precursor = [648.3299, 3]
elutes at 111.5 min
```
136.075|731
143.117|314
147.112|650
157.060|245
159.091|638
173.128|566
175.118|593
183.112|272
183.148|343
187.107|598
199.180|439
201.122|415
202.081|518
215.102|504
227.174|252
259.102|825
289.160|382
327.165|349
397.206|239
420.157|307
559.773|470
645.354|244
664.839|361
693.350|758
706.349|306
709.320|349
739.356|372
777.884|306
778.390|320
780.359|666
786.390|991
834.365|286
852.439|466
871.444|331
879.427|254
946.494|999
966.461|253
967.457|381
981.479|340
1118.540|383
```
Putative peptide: SNGIWGPIHELGHNQQR (0.90)
Elemental formula: C84H127N29O25; Theoretical neutral mass: 1941.9558 Da; Mass error: +6.2 ppm; Bonds covered: 10 of 16; Taxon: Sparus aurata; Observed mass: 1941.968 Da; Residues whose order the peaks leave open: S1-N2, P7-I8, G12-Q16
Explained peaks: 175.118 = y1, 739.356 = y6, 852.439 = y7, 981.479 = y8, 1118.540 = y9, 559.773 = y9^2, 664.839 = y11^2, 693.350 = y12^2, 786.390 = y13^2, 871.444 = y15^2, 202.081 = b2, 259.102 = b3, 777.884 = y13-NH3^2, 159.091 = Imm-W, 778.390 = y13-NH3^2 13C

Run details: The sample was sourced from Sparus aurata. Sample details: material: skin mucus; treatment: hypoxia. The digesting enzyme was trypsin. Instrument | Q Exactive.